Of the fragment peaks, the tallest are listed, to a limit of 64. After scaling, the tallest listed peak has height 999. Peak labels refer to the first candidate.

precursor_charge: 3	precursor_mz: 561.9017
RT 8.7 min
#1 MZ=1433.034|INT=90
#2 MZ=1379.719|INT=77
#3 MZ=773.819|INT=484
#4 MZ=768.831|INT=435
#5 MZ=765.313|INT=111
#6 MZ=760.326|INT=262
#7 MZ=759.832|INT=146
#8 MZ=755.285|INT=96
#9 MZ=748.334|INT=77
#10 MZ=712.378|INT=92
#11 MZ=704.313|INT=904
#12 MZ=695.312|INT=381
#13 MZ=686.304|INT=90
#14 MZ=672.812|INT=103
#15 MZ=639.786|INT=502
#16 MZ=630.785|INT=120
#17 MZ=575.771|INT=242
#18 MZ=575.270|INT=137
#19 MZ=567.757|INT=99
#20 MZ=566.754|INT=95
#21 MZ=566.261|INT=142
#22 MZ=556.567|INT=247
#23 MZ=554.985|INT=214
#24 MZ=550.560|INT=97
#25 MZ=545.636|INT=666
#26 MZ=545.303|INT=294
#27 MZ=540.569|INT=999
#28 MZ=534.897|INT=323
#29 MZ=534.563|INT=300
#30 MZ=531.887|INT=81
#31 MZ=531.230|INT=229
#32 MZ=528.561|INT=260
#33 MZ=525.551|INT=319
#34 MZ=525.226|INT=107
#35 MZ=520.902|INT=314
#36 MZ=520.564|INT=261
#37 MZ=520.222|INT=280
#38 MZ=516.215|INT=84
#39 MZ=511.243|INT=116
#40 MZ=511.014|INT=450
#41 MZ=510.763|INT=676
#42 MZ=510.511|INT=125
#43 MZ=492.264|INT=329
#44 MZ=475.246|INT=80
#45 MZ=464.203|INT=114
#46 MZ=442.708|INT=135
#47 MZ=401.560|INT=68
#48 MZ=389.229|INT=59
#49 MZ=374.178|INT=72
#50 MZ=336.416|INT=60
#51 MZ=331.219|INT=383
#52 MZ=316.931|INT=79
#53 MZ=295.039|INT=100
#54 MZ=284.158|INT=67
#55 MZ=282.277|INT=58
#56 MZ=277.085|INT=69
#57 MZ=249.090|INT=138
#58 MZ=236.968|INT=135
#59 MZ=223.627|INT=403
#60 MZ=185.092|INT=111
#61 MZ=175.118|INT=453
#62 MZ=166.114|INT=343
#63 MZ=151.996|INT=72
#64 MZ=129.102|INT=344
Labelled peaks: 166.114 is y(2)++, 175.118 is y(1), 223.627 is y(3)++, 249.090 is a(2), 277.085 is b(2), 331.219 is y(2), 374.178 is y(5)++, 442.708 is y(6)++, 511.243 is y(7)++, 540.569 is precursor-CH4SO+++, 566.261 is y(8)-H2O++, 566.754 is y(8)-NH3++, 575.270 is y(8)++, 630.785 is y(9)-H2O++, 639.786 is y(9)++, 695.312 is y(10)-H2O++, 704.313 is y(10)++, 755.285 is b(11)++, 759.832 is y(11)-H2O++, 760.326 is y(11)-NH3++, 768.831 is y(11)++
Candidates:
1) M[+15.9949]EEEQHHWDDRR (99%)
Modified residues: oxidation on M1
Elemental formula: C68H98N24O25S
Precursor error: -1.4 ppm
Share of listed intensity explained: 43%
Protein's organism: Homo sapiens
Precursor neutral mass: 1682.683 Da
Residues the ladder does not order: W8-D9

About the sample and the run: This sample is of Homo sapiens origin. Conditions of this sample: method: label-free. Enzymatic digestion was performed using trypsin. The method of fragmentation was HCD.